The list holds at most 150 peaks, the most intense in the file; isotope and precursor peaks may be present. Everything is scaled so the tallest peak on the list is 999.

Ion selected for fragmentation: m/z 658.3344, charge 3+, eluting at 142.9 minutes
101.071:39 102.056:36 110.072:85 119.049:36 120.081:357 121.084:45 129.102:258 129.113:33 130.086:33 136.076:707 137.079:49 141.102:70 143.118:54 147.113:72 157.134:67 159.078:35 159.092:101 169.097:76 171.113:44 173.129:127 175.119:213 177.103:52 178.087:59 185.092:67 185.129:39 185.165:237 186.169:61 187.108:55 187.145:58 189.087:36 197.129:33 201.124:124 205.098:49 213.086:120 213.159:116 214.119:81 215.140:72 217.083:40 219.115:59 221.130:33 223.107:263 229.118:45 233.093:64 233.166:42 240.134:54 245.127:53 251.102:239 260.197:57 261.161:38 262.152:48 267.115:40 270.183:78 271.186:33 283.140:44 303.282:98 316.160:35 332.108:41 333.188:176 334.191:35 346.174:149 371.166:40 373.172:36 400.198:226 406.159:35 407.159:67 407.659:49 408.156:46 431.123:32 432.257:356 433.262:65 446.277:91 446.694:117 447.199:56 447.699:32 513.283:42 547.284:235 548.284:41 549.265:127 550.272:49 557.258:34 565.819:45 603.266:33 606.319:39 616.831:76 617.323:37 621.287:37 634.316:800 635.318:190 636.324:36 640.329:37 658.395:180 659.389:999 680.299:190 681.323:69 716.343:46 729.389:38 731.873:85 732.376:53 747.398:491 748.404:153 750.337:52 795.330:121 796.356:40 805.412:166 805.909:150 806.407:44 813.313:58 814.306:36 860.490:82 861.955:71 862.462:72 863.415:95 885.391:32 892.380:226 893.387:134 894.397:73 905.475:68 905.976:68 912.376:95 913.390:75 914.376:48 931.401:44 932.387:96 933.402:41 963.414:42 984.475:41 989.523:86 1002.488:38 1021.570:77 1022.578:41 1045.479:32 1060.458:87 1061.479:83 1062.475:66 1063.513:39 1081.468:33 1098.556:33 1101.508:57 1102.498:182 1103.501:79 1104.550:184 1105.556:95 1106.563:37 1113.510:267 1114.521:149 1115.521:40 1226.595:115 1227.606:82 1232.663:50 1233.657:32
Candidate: YSIFTEKDEILSDVASR
Est. probability: 99%
Calculated monoisotopic mass: 1971.9789 Da; Error: +1.2 ppm; Cleavages seen: 15 of 16; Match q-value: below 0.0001; Protein: Cysteine protease ATG4B (ATG4B, Q9Y4P1); Residues: 33-49; Precursor neutral mass: 1971.981 Da; Residues whose order the peaks leave open: T5-E6
Peaks accounted for: 634.316: y_6, 136.076: Imm-Y, 747.398: y_7, 120.081: Imm-F, 432.257: y_4, 1113.510: b_9, 223.107: a_2, 251.102: b_2, 547.284: y_5, 175.119: y_1, 635.318: y_6 M+1, 1104.550: y_10, 333.188: y_3, 805.412: y_14 2+, 748.404: y_7 M+1, 805.909: y_14 2+ M+1, 1114.521: b_9 M+1, 346.174: b_3-H2O, 173.129: int(SI-CO), 201.124: int(SI), 1226.595: b_10, 1105.556: y_10 M+1, 989.523: y_9, 731.873: y_13 2+, 860.490: y_8, 1227.606: b_10 M+1, 616.831: y_11 2+, 862.462: y_15 2+ M+1, 861.955: y_15 2+, 905.976: y_16 2+ M+1, 905.475: y_16 2+, 433.262: y_4 M+1, 233.093: b_2-H2O, 143.118: int(VA-CO), 732.376: y_13 2+ M+1, 245.127: y_2-NH3, 1232.663: y_11, 137.079: Imm-Y M+1, 262.152: y_2, 121.084: Imm-F M+1, 171.113: int(VA), 806.407: y_14 2+ M+2, 233.166: int(IF-CO), 984.475: b_8, 548.284: y_5 M+1, 1115.521: b_9 M+2, 261.161: int(IF), 729.389: y_7-H2O, 1106.563: y_10 M+2, 636.324: y_6 M+2, 102.056: Imm-E, 373.172: int(EKD), 316.160: y_3-NH3, 159.078: int(AS), 334.191: y_3 M+1, 557.258: b_9 2+, 129.113: Imm-R, 1233.657: y_11 M+1

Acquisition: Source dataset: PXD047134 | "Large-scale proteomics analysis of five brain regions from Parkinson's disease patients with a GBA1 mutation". The biological source of the sample is Homo sapiens. The protein sample was treated with trypsin for digestion. The peptide ions were fragmented by HCD; the mass spectrometer was Q Exactive HF.